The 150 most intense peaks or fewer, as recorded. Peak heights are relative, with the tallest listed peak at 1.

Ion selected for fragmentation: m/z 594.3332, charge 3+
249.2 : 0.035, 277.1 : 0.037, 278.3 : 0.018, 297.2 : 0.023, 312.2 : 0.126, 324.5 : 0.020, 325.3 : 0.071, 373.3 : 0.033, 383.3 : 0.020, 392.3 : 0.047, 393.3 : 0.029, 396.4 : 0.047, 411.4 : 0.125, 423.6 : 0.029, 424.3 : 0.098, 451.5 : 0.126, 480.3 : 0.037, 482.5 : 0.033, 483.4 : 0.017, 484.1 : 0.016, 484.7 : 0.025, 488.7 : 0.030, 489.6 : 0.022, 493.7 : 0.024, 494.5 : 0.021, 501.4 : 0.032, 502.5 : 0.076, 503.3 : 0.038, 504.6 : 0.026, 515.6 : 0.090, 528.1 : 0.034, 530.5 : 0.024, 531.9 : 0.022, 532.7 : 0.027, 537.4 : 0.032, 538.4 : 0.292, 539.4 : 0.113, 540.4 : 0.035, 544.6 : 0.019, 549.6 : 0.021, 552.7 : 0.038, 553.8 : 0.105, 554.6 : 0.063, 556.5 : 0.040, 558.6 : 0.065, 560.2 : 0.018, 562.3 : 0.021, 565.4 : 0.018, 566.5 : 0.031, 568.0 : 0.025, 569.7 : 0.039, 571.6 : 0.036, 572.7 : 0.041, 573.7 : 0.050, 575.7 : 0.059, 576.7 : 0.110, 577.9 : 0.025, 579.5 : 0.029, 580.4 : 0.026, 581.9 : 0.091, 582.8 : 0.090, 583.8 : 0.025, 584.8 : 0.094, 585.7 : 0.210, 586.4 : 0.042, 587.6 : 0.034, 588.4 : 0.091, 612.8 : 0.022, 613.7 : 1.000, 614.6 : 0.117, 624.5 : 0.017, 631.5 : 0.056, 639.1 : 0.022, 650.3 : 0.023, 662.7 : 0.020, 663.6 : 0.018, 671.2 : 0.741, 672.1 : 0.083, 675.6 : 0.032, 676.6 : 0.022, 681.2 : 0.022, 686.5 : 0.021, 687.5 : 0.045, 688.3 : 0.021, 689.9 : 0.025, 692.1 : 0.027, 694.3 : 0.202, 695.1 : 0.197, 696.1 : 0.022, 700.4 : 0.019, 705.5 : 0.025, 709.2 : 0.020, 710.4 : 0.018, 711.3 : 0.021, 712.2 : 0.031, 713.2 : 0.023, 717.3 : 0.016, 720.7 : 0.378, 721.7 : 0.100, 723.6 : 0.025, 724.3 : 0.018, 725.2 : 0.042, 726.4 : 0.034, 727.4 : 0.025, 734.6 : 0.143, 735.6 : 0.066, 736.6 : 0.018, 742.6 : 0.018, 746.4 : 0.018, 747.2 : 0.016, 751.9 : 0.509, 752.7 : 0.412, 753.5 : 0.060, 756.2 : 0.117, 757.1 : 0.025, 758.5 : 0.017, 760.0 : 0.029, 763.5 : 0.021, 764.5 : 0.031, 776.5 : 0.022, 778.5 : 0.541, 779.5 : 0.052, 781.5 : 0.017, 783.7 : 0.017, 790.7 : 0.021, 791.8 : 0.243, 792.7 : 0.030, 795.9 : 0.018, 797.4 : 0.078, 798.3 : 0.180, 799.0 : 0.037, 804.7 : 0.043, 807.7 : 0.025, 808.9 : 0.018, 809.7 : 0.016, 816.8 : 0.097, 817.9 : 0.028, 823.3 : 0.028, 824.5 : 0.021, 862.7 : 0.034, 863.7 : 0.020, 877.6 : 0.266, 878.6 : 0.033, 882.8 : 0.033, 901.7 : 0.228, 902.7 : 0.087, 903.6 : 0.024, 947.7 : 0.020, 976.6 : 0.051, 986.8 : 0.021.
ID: QAAAVDPVKPESVLSAAK (firm, 99%)
Elemental formula: C78H133N21O26 | Precursor error: +2.6 ppm | Share of listed intensity explained: 29% | Protein's organism: Selaginella moellendorffii | Measured neutral mass: 1779.978 Da
Ions assigned:
- 901.7: y9+
- 451.5: y9++
- 515.6: y10++
- 613.7: y12++
- 671.2: y13++
- 720.7: y14++
- 756.2: y15++
- 791.8: y16++
- 553.8: b11++
- 902.7: y9+ M+1

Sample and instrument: Source organism: Selaginella moellendorffii. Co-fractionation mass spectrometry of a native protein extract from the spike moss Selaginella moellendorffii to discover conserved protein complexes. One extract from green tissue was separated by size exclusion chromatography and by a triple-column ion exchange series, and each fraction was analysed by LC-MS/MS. Sample details: run type: fraction series; material: green tissue; extract: native protein extract, size exclusion chromatography; fraction: SEC fraction 26. Cleavage enzyme: trypsin. The instrument in this experiment was Orbitrap Fusion Lumos. Fragments were measured at unit resolution, so match them within 0.5 m/z.